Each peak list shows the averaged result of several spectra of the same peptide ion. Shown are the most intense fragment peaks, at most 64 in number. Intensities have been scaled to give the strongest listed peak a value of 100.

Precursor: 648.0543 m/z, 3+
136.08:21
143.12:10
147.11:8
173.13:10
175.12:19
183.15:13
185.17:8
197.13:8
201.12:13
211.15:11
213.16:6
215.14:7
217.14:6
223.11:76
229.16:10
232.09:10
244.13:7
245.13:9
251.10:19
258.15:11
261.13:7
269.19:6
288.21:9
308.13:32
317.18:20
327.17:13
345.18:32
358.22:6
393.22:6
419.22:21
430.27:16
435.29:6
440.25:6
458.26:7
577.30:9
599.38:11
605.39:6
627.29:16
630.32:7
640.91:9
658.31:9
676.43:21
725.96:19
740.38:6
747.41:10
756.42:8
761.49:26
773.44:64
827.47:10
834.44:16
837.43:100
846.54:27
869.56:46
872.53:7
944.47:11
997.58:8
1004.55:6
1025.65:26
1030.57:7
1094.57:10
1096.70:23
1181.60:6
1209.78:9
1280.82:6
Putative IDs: {"SYGLAVAALAGVPKEVIKR": "99%"}
Modified residues: none
Chemical formula: C89H152N24O24
Monoisotopic mass: 1941.1411 Da
Bonds covered: 11 of 18
From protein: DNA mismatch repair protein MutS (mutS, P23909)
Protein positions: 770-788
Fragment matches: 136.08 [Imm-Y], 175.12 [y1], 223.11 [a2], 251.10 [b2], 308.13 [b3], 435.29 [y7^2], 605.39 [y11^2], 640.91 [y12^2], 676.43 [y13^2], 725.96 [y14^2], 761.49 [y15^2], 846.54 [y17^2], 869.56 [y7], 1025.65 [y9], 1096.70 [y10], 1209.78 [y11], 1280.82 [y12]

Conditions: Sampled organism(s): Escherichia coli. The data were collected using HCD fragmentation.